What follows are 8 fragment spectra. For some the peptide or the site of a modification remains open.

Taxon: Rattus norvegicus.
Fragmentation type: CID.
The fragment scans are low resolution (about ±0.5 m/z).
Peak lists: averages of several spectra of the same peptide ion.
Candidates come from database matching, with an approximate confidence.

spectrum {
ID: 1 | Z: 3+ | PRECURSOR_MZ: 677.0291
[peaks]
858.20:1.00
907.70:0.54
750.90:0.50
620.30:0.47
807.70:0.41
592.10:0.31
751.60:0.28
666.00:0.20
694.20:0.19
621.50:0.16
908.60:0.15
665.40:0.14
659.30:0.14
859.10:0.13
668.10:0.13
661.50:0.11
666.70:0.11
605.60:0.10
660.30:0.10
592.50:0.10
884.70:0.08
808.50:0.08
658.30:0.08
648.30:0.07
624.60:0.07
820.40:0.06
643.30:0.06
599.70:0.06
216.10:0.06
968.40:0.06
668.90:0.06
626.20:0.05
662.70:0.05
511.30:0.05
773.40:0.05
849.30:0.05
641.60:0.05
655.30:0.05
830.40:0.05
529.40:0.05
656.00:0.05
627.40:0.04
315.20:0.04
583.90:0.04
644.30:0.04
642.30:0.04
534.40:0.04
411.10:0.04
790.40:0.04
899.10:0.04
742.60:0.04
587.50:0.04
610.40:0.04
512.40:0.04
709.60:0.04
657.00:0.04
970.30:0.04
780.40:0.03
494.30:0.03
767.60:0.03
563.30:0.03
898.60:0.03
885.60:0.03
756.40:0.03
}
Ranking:
1. TNVTLNFGPQHPAAHGVLR: 90%
PTMs: none; Calculated mass: 2028.0653 Da; Bond coverage: 8 of 18; Residues whose order the peaks leave open: T1-N2, P9-H11, P12-R19
Assignments: 216.10 -> b2; 315.20 -> b3; 511.30 -> b5-H2O; 592.10 -> y11 2+; 605.60 -> b11 2+ or y17 3+; 620.30 -> y12 2+; 643.30 -> b6; 694.20 -> y13 2+; 750.90 -> y14 2+; 773.40 -> b7-NH3; 790.40 -> b7; 807.70 -> y15 2+; 820.40 -> y8; 830.40 -> b8-NH3; 858.20 -> y16 2+; 907.70 -> y17 2+

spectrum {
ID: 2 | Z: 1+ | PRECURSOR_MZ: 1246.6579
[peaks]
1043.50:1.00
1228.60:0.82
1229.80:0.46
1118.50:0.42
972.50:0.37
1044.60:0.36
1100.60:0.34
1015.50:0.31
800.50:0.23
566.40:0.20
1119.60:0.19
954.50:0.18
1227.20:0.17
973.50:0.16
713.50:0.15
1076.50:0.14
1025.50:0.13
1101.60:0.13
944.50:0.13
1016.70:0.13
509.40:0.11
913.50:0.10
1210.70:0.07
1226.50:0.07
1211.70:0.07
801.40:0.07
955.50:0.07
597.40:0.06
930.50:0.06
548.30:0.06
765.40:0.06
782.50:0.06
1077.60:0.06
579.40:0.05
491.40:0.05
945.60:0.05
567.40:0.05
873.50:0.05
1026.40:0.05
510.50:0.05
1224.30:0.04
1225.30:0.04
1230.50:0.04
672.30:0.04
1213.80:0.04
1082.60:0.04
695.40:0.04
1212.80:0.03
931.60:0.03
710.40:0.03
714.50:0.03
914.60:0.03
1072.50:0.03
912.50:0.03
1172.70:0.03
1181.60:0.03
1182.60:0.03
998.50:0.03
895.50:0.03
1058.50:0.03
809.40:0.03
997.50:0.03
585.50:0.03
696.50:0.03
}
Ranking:
1. VAYISFGPHAGK: 99%
PTMs: none; Calculated mass: 1245.6506 Da; Bond coverage: 9 of 11; Residues whose order the peaks leave open: V1-A2, P8-H9
Assignments: 509.40 -> y5; 510.50 -> y5 iso1; 566.40 -> y6; 567.40 -> y6 iso1; 713.50 -> y7; 714.50 -> y7 iso1; 800.50 -> y8; 801.40 -> y8 iso1; 913.50 -> y9; 914.60 -> y9 iso1; 944.50 -> a9; 954.50 -> b9-H2O; 955.50 -> b9-H2O iso1; 972.50 -> b9; 973.50 -> b9 iso1; 1015.50 -> a10; 1025.50 -> b10-H2O; 1026.40 -> b10-H2O iso1; 1043.50 -> b10; 1044.60 -> b10 iso1; 1076.50 -> y10; 1077.60 -> y10 iso1; 1100.60 -> b11; 1101.60 -> b11 iso1; 1228.60 -> precursor-H2O

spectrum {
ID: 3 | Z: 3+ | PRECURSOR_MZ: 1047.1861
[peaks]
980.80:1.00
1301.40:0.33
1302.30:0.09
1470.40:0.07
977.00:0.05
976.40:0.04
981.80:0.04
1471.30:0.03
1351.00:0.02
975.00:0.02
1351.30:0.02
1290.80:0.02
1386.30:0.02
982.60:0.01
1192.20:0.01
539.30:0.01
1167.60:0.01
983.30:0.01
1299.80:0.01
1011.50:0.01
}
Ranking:
1. TVPAAVPSICFLSGGMSEEDATLNLNAIYR: 60%
Assignments: 539.30 -> b6; 976.40 -> y8; 1301.40 -> y24 2+; 1351.00 -> y25 2+; 1470.40 -> y28 2+

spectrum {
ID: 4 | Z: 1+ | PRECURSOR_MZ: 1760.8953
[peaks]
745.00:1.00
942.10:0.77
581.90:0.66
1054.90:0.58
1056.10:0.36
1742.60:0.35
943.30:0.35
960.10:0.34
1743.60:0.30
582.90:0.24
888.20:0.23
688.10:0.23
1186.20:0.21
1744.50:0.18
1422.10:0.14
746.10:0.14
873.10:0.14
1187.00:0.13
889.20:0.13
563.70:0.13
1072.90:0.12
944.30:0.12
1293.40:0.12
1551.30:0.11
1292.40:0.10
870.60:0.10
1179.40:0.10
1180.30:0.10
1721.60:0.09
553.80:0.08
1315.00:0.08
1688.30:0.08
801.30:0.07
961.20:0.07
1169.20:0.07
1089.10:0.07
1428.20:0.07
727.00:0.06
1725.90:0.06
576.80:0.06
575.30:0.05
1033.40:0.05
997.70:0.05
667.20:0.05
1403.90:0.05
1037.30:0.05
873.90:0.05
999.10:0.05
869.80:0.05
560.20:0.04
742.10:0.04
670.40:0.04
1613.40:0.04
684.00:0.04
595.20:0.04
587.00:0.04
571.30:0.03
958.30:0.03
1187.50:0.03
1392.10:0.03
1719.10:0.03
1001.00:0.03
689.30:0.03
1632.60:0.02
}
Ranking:
1. Q(-17.03)VEELYQSLLELGEK: 99%
PTMs: cyclisation to pyroglutamate on Q1; Calculated mass: 1759.8880 Da; Bond coverage: 7 of 14; Residues whose order the peaks leave open: Q1-E4, E11-K15
Assignments: 581.90 -> b5; 582.90 -> b5 iso1; 688.10 -> y6; 745.00 -> b6; 746.10 -> b6 iso1; 873.10 -> b7; 873.90 -> b7 iso1; 888.20 -> y8; 889.20 -> y8 iso1; 942.10 -> b8-H2O; 960.10 -> b8; 961.20 -> b8 iso1; 1179.40 -> y10; 1186.20 -> b10; 1187.00 -> b10 iso1; 1292.40 -> y11; 1742.60 -> precursor-H2O

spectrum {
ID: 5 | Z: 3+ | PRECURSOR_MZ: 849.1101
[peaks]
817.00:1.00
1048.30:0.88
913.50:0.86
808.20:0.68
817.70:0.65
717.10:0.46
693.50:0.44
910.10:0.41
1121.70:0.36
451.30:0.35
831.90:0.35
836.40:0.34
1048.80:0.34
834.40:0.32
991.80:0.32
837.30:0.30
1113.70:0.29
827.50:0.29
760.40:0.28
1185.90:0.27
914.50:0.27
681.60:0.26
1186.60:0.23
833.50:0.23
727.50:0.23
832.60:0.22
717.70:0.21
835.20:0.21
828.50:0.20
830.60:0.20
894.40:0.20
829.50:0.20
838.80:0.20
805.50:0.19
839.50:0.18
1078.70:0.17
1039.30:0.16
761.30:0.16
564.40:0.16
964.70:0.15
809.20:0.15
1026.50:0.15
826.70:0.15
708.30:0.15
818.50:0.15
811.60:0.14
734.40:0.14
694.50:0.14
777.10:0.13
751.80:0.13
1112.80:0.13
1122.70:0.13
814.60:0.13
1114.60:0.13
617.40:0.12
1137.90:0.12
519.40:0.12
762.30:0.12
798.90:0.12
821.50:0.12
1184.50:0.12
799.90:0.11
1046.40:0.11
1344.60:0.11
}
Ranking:
1. RVAGPQPAQTGVAQASLGEYLFER: 90%
PTMs: none; Calculated mass: 2544.3085 Da; Bond coverage: 9 of 23; Residues whose order the peaks leave open: R1-A13, G18-E19, E23-R24
Assignments: 451.30 -> y3; 564.40 -> y4; 617.40 -> b13 2+; 681.60 -> b14 2+; 717.10 -> b15 2+; 727.50 -> y5; 760.40 -> b16 2+ or b8-NH3; 808.20 -> b17-H2O 2+; 817.00 -> b17 2+; 839.50 -> y6-NH3; 910.10 -> b19 2+; 913.50 -> y7; 914.50 -> y7 iso1; 991.80 -> b20 2+; 1026.50 -> y8; 1039.30 -> b21-H2O 2+; 1048.30 -> b21 2+; 1112.80 -> b22-H2O 2+; 1113.70 -> y9; 1114.60 -> y9 iso1; 1121.70 -> b22 2+; 1184.50 -> y10

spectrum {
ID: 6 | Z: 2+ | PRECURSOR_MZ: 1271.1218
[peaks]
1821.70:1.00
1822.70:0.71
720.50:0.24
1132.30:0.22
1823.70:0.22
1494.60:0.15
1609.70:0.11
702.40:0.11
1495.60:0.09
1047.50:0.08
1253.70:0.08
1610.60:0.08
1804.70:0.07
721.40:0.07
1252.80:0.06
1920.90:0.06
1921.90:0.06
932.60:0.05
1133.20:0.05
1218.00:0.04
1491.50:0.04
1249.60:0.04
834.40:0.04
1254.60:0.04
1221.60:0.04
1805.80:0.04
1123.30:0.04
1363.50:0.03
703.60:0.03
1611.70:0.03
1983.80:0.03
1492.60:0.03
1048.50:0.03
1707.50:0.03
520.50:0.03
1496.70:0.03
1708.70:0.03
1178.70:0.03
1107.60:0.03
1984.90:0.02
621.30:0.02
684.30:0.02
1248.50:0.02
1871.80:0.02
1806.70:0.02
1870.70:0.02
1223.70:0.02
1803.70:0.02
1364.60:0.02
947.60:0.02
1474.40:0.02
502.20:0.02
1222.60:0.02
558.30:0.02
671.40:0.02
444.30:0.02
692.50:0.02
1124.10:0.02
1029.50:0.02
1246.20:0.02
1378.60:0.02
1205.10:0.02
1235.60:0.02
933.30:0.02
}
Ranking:
1. YDKLTVPDDMAANC(+57.02)IYLNIPSK: 99%
PTMs: carbamidomethylation on C14; Calculated mass: 2540.2291 Da; Bond coverage: 14 of 21; Residues whose order the peaks leave open: Y1-D2, K3-T5, P7-D8, I19-K22
Assignments: 444.30 -> y4; 502.20 -> b4-H2O; 558.30 -> y5; 621.30 -> b5; 671.40 -> y6; 702.40 -> b6-H2O; 703.60 -> b6-H2O iso1; 720.50 -> b6; 721.40 -> b6 iso1; 834.40 -> y7; 932.60 -> b8; 947.60 -> y8; 1029.50 -> b9-H2O; 1047.50 -> b9; 1048.50 -> b9 iso1; 1107.60 -> y9; 1132.30 -> y20 2+; 1178.70 -> b10; 1221.60 -> y10; 1222.60 -> y10 iso1; 1249.60 -> b11; 1494.60 -> y13; 1495.60 -> y13 iso1; 1609.70 -> y14; 1610.60 -> y14 iso1; 1821.70 -> y16; 1822.70 -> y16 iso1; 1870.70 -> b16; 1871.80 -> b16 iso1; 1920.90 -> y17; 1921.90 -> y17 iso1; 1983.80 -> b17; 1984.90 -> b17 iso1

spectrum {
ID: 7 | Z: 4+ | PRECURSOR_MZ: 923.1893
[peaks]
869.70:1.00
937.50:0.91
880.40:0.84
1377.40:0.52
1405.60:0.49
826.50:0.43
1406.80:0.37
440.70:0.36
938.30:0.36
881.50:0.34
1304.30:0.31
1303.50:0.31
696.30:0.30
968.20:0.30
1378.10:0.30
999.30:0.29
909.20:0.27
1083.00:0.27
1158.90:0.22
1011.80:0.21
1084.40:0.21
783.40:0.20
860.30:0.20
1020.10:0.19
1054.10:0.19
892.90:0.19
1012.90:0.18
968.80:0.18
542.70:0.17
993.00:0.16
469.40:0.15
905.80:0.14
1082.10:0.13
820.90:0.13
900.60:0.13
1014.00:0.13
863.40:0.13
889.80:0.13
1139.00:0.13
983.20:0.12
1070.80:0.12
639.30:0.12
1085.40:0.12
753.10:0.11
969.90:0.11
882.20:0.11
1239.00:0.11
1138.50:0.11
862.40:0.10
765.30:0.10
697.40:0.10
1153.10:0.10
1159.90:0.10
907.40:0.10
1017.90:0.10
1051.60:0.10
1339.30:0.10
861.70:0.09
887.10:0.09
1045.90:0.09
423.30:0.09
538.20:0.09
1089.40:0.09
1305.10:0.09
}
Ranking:
1. SEDLSTGVPKPPAASILHSHSYSDEFGPSGTDFTR: 99%
PTMs: none; Calculated mass: 3688.7281 Da; Bond coverage: 11 of 34; Residues whose order the peaks leave open: S1-T6, G7-I16, L17-D24, F33-R35
Assignments: 423.30 -> y3; 440.70 -> y8 2+; 469.40 -> y9 2+; 538.20 -> y4; 542.70 -> y10 2+; 639.30 -> y5; 696.30 -> y6; 697.40 -> y6 iso1; 765.30 -> y7-H2O; 783.40 -> y7; 826.50 -> b24 3+; 862.40 -> y8-H2O; 863.40 -> y8-NH3; 869.70 -> b25 3+; 880.40 -> y8; 881.50 -> y8 iso1; 937.50 -> y9; 1020.10 -> y29 3+; 1070.80 -> y19 2+; 1084.40 -> y10; 1085.40 -> y10 iso1; 1239.00 -> b24 2+; 1303.50 -> b25 2+; 1377.40 -> b26 2+; 1405.60 -> b27 2+

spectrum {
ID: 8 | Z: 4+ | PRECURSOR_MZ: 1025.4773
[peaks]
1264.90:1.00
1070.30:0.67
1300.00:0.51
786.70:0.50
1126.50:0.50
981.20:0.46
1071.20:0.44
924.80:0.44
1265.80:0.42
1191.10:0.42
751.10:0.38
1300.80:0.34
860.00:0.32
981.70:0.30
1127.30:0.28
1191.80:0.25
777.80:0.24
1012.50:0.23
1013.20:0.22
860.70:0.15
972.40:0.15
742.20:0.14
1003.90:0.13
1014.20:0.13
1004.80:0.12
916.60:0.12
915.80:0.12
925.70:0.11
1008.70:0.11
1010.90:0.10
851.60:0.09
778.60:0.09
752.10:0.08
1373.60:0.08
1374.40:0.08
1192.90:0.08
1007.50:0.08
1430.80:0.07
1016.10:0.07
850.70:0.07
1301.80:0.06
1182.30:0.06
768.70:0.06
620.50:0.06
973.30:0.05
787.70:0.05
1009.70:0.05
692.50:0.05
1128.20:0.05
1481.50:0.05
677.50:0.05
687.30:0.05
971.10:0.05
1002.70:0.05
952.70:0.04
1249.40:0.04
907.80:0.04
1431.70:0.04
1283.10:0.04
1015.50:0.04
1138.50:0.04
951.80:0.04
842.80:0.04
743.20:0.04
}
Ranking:
1. RPTPPASGNEMTNFAFELDPLELEEEEAELGEHGGSAK: 90%
PTMs: none; Calculated mass: 4097.8800 Da; Bond coverage: 10 of 37; Residues whose order the peaks leave open: R1-E10, A15-F16, P20-L30, G31-K38
Assignments: 677.50 -> b13 2+; 742.20 -> y8; 743.20 -> y8 iso1; 751.10 -> b14 2+; 786.70 -> b15 2+ or y15 2+; 860.00 -> b16 2+; 924.80 -> b17 2+; 981.20 -> b18 2+; 1007.50 -> b10; 1012.50 -> y19 2+; 1070.30 -> y20 2+; 1126.50 -> y21 2+; 1138.50 -> b11; 1191.10 -> y22 2+; 1264.90 -> b23 2+ or y23 2+; 1300.00 -> y24 2+; 1373.60 -> y25 2+; 1430.80 -> y26 2+; 1481.50 -> y27 2+